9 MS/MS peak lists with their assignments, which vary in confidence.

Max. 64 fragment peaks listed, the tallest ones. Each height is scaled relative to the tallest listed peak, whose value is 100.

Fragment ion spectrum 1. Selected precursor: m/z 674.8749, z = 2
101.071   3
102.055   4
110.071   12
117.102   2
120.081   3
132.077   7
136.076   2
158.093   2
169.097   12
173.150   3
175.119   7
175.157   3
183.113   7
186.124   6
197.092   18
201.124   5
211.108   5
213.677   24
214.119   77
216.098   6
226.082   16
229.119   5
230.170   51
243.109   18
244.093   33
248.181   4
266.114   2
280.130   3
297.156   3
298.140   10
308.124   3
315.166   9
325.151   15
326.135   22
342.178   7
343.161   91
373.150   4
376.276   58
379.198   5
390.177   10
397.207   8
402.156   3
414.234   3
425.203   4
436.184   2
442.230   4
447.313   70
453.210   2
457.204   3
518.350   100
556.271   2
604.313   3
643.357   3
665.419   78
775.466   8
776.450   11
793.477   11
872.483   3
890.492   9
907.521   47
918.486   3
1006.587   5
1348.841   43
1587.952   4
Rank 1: VNEVNQFAAK(+229.16) (very strong)
Modified residues: a TMT 6/10/11-plex tag on K10 | Protein: Spectrin alpha chain, non-erythrocytic 1 (SPTAN1, Q13813)
Matched peaks:
101.071   3 = imm Q
102.055   4 = imm E
110.071   12 = none
117.102   2 = none
120.081   3 = imm F
132.077   7 = none
136.076   2 = none
158.093   2 = none
169.097   12 = none
173.150   3 = none
175.119   7 = none
175.157   3 = none
183.113   7 = none
186.124   6 = a2
197.092   18 = b2-17
201.124   5 = internal-EV-28
211.108   5 = internal-EV-18
213.677   24 = none
214.119   77 = b2
216.098   6 = internal-NE-28
226.082   16 = internal-NE-18
229.119   5 = internal-EV
230.170   51 = tag ion
243.109   18 = internal-NQ
244.093   33 = internal-NE
248.181   4 = none
266.114   2 = none
280.130   3 = none
297.156   3 = none
298.140   10 = none
308.124   3 = none
315.166   9 = a3
325.151   15 = b3-18
326.135   22 = b3-17
342.178   7 = internal-VNQ
343.161   91 = b3
373.150   4 = none
376.276   58 = y1
379.198   5 = none
390.177   10 = internal-NQF
397.207   8 = none
402.156   3 = none
414.234   3 = a4
425.203   4 = b4-17
436.184   2 = none
442.230   4 = b4
447.313   70 = y2
453.210   2 = none
457.204   3 = internal-NEVN
518.350   100 = y3
556.271   2 = b5
604.313   3 = none
643.357   3 = none
665.419   78 = y4
775.466   8 = none
776.450   11 = y5-17
793.477   11 = y5
872.483   3 = none
890.492   9 = y6-17
907.521   47 = y6
918.486   3 = none
1006.587   5 = y7
1348.841   43 = none
1587.952   4 = none

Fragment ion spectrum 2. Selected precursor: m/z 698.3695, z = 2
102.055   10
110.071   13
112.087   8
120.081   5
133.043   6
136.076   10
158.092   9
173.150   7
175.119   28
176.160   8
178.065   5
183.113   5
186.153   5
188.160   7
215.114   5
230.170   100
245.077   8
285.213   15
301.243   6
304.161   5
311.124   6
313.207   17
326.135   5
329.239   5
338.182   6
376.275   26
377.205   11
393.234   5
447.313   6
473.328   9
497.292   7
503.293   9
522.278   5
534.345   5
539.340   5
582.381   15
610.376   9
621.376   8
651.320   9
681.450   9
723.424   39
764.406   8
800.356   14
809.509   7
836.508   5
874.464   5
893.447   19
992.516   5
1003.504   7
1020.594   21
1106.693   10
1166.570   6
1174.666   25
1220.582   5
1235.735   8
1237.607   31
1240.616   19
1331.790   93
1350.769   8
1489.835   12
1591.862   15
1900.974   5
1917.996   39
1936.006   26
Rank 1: (+229.16)-YEELQ(+0.98)VTAGR (strong)
Modified residues: a TMT 6/10/11-plex tag on the N-terminus and deamidation on Q5
Matched peaks:
102.055   10 = imm E
110.071   13 = none
112.087   8 = imm R-17
120.081   5 = none
133.043   6 = none
136.076   10 = imm Y
158.092   9 = y1-17
173.150   7 = none
175.119   28 = y1
176.160   8 = none
178.065   5 = none
183.113   5 = none
186.153   5 = none
188.160   7 = none
215.114   5 = y2-17
230.170   100 = tag ion
245.077   8 = none
285.213   15 = none
301.243   6 = none
304.161   5 = none
311.124   6 = none
313.207   17 = none
326.135   5 = none
329.239   5 = none
338.182   6 = none
376.275   26 = none
377.205   11 = none
393.234   5 = b1
447.313   6 = none
473.328   9 = none
497.292   7 = none
503.293   9 = y5
522.278   5 = b2
534.345   5 = none
539.340   5 = none
582.381   15 = none
610.376   9 = none
621.376   8 = none
651.320   9 = b3
681.450   9 = none
723.424   39 = none
764.406   8 = b4
800.356   14 = none
809.509   7 = none
836.508   5 = none
874.464   5 = y8
893.447   19 = b5
992.516   5 = b6
1003.504   7 = y9
1020.594   21 = none
1106.693   10 = none
1166.570   6 = none
1174.666   25 = none
1220.582   5 = none
1235.735   8 = none
1237.607   31 = none
1240.616   19 = none
1331.790   93 = none
1350.769   8 = none
1489.835   12 = none
1591.862   15 = none
1900.974   5 = none
1917.996   39 = none
1936.006   26 = none

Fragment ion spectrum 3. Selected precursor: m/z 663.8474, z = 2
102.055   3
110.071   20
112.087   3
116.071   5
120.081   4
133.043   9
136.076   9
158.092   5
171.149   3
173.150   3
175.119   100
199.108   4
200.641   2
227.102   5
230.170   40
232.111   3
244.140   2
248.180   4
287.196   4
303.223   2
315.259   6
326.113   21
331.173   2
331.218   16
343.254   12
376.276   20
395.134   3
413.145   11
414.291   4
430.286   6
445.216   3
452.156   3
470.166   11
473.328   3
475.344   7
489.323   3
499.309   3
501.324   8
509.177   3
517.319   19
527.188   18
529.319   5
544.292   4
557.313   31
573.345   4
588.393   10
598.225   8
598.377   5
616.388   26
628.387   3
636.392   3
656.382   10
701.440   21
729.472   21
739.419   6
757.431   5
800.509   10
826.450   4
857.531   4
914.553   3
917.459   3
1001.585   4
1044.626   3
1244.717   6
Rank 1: (+229.16)-ISSVLAGGSC(+47.98)R (strong)
Modified residues: a TMT 6/10/11-plex tag on the N-terminus and trioxidation on C10
Matched peaks:
102.055   3 = none
110.071   20 = none
112.087   3 = imm R-17
116.071   5 = none
120.081   4 = none
133.043   9 = none
136.076   9 = none
158.092   5 = y1-17
171.149   3 = none
173.150   3 = none
175.119   100 = y1
199.108   4 = none
200.641   2 = none
227.102   5 = none
230.170   40 = tag ion
232.111   3 = none
244.140   2 = none
248.180   4 = none
287.196   4 = none
303.223   2 = none
315.259   6 = a1
326.113   21 = y2
331.173   2 = none
331.218   16 = none
343.254   12 = b1
376.276   20 = none
395.134   3 = y3-18
413.145   11 = y3
414.291   4 = none
430.286   6 = b2
445.216   3 = none
452.156   3 = y4-18
470.166   11 = y4
473.328   3 = none
475.344   7 = none
489.323   3 = a3
499.309   3 = b3-18
501.324   8 = none
509.177   3 = y5-18
517.319   19 = b3
527.188   18 = y5
529.319   5 = none
544.292   4 = none
557.313   31 = none
573.345   4 = none
588.393   10 = a4
598.225   8 = y6
598.377   5 = b4-18
616.388   26 = b4
628.387   3 = none
636.392   3 = none
656.382   10 = none
701.440   21 = none
729.472   21 = b5
739.419   6 = none
757.431   5 = none
800.509   10 = b6
826.450   4 = none
857.531   4 = b7
914.553   3 = b8
917.459   3 = none
1001.585   4 = b9
1044.626   3 = none
1244.717   6 = none

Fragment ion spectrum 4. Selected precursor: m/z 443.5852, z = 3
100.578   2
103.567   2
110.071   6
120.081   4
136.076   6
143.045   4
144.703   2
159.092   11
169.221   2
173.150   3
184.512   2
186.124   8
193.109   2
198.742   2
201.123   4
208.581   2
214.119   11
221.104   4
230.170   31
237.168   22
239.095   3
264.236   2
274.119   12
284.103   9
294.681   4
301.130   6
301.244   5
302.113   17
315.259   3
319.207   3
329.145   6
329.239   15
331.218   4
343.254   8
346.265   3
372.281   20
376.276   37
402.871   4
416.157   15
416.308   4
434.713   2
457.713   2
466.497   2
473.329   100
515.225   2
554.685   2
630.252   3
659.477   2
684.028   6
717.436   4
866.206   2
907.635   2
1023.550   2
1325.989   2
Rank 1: DWNVDLIPK(+229.16) (very strong)
Modified residues: a TMT 6/10/11-plex tag on K9
Matched peaks:
100.578   2 = none
103.567   2 = none
110.071   6 = none
120.081   4 = none
136.076   6 = none
143.045   4 = none
144.703   2 = none
159.092   11 = imm W
169.221   2 = none
173.150   3 = none
184.512   2 = none
186.124   8 = internal-NV-28
193.109   2 = none
198.742   2 = none
201.123   4 = none
208.581   2 = none
214.119   11 = internal-NV
221.104   4 = none
230.170   31 = tag ion
237.168   22 = y2^2
239.095   3 = none
264.236   2 = none
274.119   12 = a2
284.103   9 = b2-18
294.681   4 = none
301.130   6 = internal-WN
301.244   5 = none
302.113   17 = b2
315.259   3 = none
319.207   3 = none
329.145   6 = internal-NVD
329.239   15 = none
331.218   4 = none
343.254   8 = none
346.265   3 = none
372.281   20 = none
376.276   37 = y1
402.871   4 = none
416.157   15 = b3
416.308   4 = none
434.713   2 = none
457.713   2 = none
466.497   2 = none
473.329   100 = y2
515.225   2 = b4
554.685   2 = none
630.252   3 = b5
659.477   2 = none
684.028   6 = none
717.436   4 = none
866.206   2 = none
907.635   2 = none
1023.550   2 = none
1325.989   2 = none

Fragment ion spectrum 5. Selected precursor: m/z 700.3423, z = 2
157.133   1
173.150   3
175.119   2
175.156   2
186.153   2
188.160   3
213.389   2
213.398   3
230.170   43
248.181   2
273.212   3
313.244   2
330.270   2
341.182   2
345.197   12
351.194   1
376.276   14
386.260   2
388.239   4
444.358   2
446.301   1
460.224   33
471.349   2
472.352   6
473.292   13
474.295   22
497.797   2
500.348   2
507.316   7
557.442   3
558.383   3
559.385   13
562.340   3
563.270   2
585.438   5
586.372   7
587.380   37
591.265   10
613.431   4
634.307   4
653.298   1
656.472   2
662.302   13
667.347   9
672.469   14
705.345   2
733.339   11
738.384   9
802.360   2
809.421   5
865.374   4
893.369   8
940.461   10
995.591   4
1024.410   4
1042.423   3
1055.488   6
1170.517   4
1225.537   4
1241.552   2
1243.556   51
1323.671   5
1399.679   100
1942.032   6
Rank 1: (+229.16)-DDMAAC(+57.02)MK(+229.16) (very strong)
Modified residues: a TMT 6/10/11-plex tag on the N-terminus, carbamidomethylation on C6 and a TMT 6/10/11-plex tag on K8 | Protein: 14-3-3 protein zeta/delta (YWHAZ, P63104) | Cleavage: one end was not made by the enzyme
Matched peaks:
157.133   1 = none
173.150   3 = none
175.119   2 = none
175.156   2 = none
186.153   2 = none
188.160   3 = none
213.389   2 = none
213.398   3 = none
230.170   43 = tag ion
248.181   2 = none
273.212   3 = none
313.244   2 = none
330.270   2 = none
341.182   2 = none
345.197   12 = b1
351.194   1 = none
376.276   14 = y1
386.260   2 = none
388.239   4 = none
444.358   2 = none
446.301   1 = none
460.224   33 = b2
471.349   2 = none
472.352   6 = none
473.292   13 = none
474.295   22 = none
497.797   2 = none
500.348   2 = none
507.316   7 = y2
557.442   3 = none
558.383   3 = none
559.385   13 = none
562.340   3 = none
563.270   2 = a3
585.438   5 = none
586.372   7 = none
587.380   37 = none
591.265   10 = b3
613.431   4 = none
634.307   4 = a4
653.298   1 = none
656.472   2 = none
662.302   13 = b4
667.347   9 = y3
672.469   14 = none
705.345   2 = a5
733.339   11 = b5
738.384   9 = y4
802.360   2 = none
809.421   5 = y5
865.374   4 = a6
893.369   8 = b6
940.461   10 = y6
995.591   4 = none
1024.410   4 = b7
1042.423   3 = none
1055.488   6 = y7
1170.517   4 = none
1225.537   4 = none
1241.552   2 = none
1243.556   51 = none
1323.671   5 = none
1399.679   100 = p
1942.032   6 = none

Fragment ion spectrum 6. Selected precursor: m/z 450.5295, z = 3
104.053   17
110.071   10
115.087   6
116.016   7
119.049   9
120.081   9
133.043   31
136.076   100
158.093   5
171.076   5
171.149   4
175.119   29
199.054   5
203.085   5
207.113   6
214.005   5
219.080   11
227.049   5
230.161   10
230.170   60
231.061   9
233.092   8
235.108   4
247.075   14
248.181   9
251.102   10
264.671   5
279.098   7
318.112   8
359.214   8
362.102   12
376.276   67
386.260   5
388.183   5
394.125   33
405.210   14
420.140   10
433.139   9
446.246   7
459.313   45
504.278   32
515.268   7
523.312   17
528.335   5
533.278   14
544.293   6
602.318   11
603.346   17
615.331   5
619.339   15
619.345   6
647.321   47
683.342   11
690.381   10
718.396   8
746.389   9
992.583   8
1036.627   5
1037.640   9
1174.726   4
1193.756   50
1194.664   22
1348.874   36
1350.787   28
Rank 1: YDDMAAC(+57.02)M(+15.99)K(+229.16) (very strong)
Modified residues: carbamidomethylation on C7, oxidation on M8 and a TMT 6/10/11-plex tag on K9 | Protein: 14-3-3 protein zeta/delta (YWHAZ, P63104)
Matched peaks:
104.053   17 = imm M
110.071   10 = none
115.087   6 = none
116.016   7 = none
119.049   9 = none
120.081   9 = none
133.043   31 = imm C(cam)
136.076   100 = imm Y
158.093   5 = none
171.076   5 = none
171.149   4 = none
175.119   29 = none
199.054   5 = none
203.085   5 = none
207.113   6 = none
214.005   5 = none
219.080   11 = none
227.049   5 = none
230.161   10 = none
230.170   60 = tag ion
231.061   9 = none
233.092   8 = none
235.108   4 = none
247.075   14 = none
248.181   9 = none
251.102   10 = a2
264.671   5 = none
279.098   7 = b2
318.112   8 = internal-DMA
359.214   8 = none
362.102   12 = internal-DDM
376.276   67 = y1
386.260   5 = none
388.183   5 = none
394.125   33 = b3
405.210   14 = none
420.140   10 = none
433.139   9 = internal-DDMA
446.246   7 = none
459.313   45 = y2-64
504.278   32 = none
515.268   7 = none
523.312   17 = y2
528.335   5 = none
533.278   14 = none
544.293   6 = none
602.318   11 = none
603.346   17 = none
615.331   5 = none
619.339   15 = none
619.345   6 = y3-64
647.321   47 = none
683.342   11 = y3
690.381   10 = y4-64
718.396   8 = none
746.389   9 = none
992.583   8 = none
1036.627   5 = none
1037.640   9 = none
1174.726   4 = none
1193.756   50 = none
1194.664   22 = none
1348.874   36 = none
1350.787   28 = none

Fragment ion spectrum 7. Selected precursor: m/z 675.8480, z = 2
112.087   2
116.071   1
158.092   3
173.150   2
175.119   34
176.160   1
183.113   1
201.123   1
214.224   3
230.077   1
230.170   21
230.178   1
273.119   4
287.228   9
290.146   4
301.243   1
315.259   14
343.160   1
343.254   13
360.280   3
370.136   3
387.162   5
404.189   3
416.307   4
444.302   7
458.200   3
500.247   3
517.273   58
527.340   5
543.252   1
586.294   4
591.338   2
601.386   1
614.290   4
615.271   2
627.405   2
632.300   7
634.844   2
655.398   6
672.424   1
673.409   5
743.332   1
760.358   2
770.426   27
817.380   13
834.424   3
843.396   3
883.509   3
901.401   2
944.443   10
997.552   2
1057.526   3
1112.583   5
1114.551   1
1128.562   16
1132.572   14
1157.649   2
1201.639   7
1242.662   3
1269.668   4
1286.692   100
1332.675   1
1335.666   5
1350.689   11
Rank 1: (+229.16)-ITM(+15.99)QN(+0.98)LNDR (weak); or (+229.16)-LTM(+15.99)QN(+0.98)LNDR (weak)
These differ only by I and L, which have the same mass.
Matched peaks (best match):
112.087   2 = imm R-17
116.071   1 = none
158.092   3 = y1-17
173.150   2 = none
175.119   34 = y1
176.160   1 = none
183.113   1 = none
201.123   1 = none
214.224   3 = none
230.077   1 = none
230.170   21 = tag ion
230.178   1 = none
273.119   4 = y2-17
287.228   9 = none
290.146   4 = y2
301.243   1 = none
315.259   14 = a1
343.160   1 = internal-N(+0.98)LN
343.254   13 = b1
360.280   3 = none
370.136   3 = none
387.162   5 = y3-17
404.189   3 = y3
416.307   4 = a2
444.302   7 = b2
458.200   3 = none
500.247   3 = y4-17
517.273   58 = y4
527.340   5 = b3-64
543.252   1 = none
586.294   4 = none
591.338   2 = b3
601.386   1 = none
614.290   4 = y5-18
615.271   2 = y5-17
627.405   2 = none
632.300   7 = y5
634.844   2 = none
655.398   6 = b4-64
672.424   1 = none
673.409   5 = none
743.332   1 = y6-17
760.358   2 = y6
770.426   27 = b5-64
817.380   13 = none
834.424   3 = b5
843.396   3 = y7-64
883.509   3 = b6-64
901.401   2 = none
944.443   10 = y8-64
997.552   2 = b7-64
1057.526   3 = none
1112.583   5 = b8-64
1114.551   1 = none
1128.562   16 = none
1132.572   14 = none
1157.649   2 = none
1201.639   7 = none
1242.662   3 = none
1269.668   4 = none
1286.692   100 = none
1332.675   1 = none
1335.666   5 = none
1350.689   11 = p

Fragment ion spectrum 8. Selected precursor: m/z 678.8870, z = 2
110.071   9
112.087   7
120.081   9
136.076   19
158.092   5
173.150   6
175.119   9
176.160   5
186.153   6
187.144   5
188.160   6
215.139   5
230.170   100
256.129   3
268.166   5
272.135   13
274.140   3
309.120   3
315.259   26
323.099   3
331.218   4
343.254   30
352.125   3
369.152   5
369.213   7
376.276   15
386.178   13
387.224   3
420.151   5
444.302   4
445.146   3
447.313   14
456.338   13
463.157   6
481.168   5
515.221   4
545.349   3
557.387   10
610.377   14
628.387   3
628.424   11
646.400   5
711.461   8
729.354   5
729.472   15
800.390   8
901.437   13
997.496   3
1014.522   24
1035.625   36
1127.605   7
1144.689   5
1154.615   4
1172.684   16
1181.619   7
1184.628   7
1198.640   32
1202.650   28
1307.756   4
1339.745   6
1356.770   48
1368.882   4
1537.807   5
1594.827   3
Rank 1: (+229.16)-ILTATIENN(-17.03)R (weak); or (+229.16)-ILTATIEN(-17.03)NR (very weak)
Localization is not certain.
Matched peaks (best match):
110.071   9 = none
112.087   7 = imm R-17
120.081   9 = none
136.076   19 = none
158.092   5 = y1-17
173.150   6 = none
175.119   9 = y1
176.160   5 = none
186.153   6 = none
187.144   5 = none
188.160   6 = none
215.139   5 = none
230.170   100 = tag ion
256.129   3 = internal-TAT-18
268.166   5 = none
272.135   13 = y2
274.140   3 = internal-TAT
309.120   3 = none
315.259   26 = a1
323.099   3 = none
331.218   4 = none
343.254   30 = b1
352.125   3 = none
369.152   5 = y3-17
369.213   7 = none
376.276   15 = none
386.178   13 = y3
387.224   3 = internal-LTAT
420.151   5 = none
444.302   4 = none
445.146   3 = none
447.313   14 = none
456.338   13 = b2
463.157   6 = none
481.168   5 = none
515.221   4 = y4
545.349   3 = none
557.387   10 = b3
610.377   14 = none
628.387   3 = none
628.424   11 = b4
646.400   5 = none
711.461   8 = b5-18
729.354   5 = y6
729.472   15 = b5
800.390   8 = y7
901.437   13 = y8
997.496   3 = y9-17
1014.522   24 = y9
1035.625   36 = none
1127.605   7 = none
1144.689   5 = none
1154.615   4 = none
1172.684   16 = none
1181.619   7 = none
1184.628   7 = none
1198.640   32 = none
1202.650   28 = none
1307.756   4 = none
1339.745   6 = none
1356.770   48 = p
1368.882   4 = none
1537.807   5 = none
1594.827   3 = none

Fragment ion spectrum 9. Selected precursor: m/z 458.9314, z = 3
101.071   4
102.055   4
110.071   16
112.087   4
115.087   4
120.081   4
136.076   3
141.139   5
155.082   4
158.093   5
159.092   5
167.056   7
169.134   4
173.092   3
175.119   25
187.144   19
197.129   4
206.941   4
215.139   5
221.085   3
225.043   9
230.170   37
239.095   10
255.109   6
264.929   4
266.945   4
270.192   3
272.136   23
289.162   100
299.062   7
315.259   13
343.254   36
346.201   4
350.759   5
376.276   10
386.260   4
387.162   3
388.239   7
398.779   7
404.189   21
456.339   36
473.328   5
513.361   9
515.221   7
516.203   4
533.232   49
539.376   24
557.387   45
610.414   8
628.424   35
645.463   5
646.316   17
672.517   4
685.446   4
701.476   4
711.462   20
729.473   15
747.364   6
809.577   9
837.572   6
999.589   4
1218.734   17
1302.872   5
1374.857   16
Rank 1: (+229.16)-ILTATIEN(+0.98)NR (very strong)
Modified residues: a TMT 6/10/11-plex tag on the N-terminus and deamidation on N8 | Protein: Keratin, type I cytoskeletal 13 (KRT13, P13646)
Matched peaks:
101.071   4 = none
102.055   4 = imm E
110.071   16 = none
112.087   4 = imm R-17
115.087   4 = none
120.081   4 = none
136.076   3 = none
141.139   5 = none
155.082   4 = internal-TA-18
158.093   5 = y1-17
159.092   5 = none
167.056   7 = none
169.134   4 = none
173.092   3 = internal-TA
175.119   25 = y1
187.144   19 = internal-LT-28
197.129   4 = internal-LT-18
206.941   4 = none
215.139   5 = internal-LT
221.085   3 = none
225.043   9 = none
230.170   37 = tag ion
239.095   10 = none
255.109   6 = none
264.929   4 = none
266.945   4 = none
270.192   3 = none
272.136   23 = y2-17
289.162   100 = y2
299.062   7 = none
315.259   13 = a1
343.254   36 = b1
346.201   4 = none
350.759   5 = none
376.276   10 = none
386.260   4 = none
387.162   3 = y3-17
388.239   7 = none
398.779   7 = none
404.189   21 = y3
456.339   36 = b2
473.328   5 = none
513.361   9 = none
515.221   7 = y4-18
516.203   4 = y4-17
533.232   49 = y4
539.376   24 = b3-18
557.387   45 = b3
610.414   8 = b4-18
628.424   35 = b4
645.463   5 = none
646.316   17 = y5
672.517   4 = none
685.446   4 = none
701.476   4 = a5
711.462   20 = b5-18
729.473   15 = b5
747.364   6 = y6
809.577   9 = none
837.572   6 = none
999.589   4 = none
1218.734   17 = none
1302.872   5 = none
1374.857   16 = none

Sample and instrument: The sample was sourced from Homo sapiens. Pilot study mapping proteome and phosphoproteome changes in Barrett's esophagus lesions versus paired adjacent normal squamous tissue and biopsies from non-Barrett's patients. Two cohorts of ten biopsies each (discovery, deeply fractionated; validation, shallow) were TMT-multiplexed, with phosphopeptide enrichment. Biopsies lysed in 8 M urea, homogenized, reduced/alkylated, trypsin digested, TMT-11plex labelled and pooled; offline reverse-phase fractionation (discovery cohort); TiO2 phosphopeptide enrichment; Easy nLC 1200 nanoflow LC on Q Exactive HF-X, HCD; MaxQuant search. Enzyme used for proteolysis: trypsin. MS used: Q Exactive HF-X. Processing: isotope clusters collapsed and converted to charge 1; other peaks left as measured.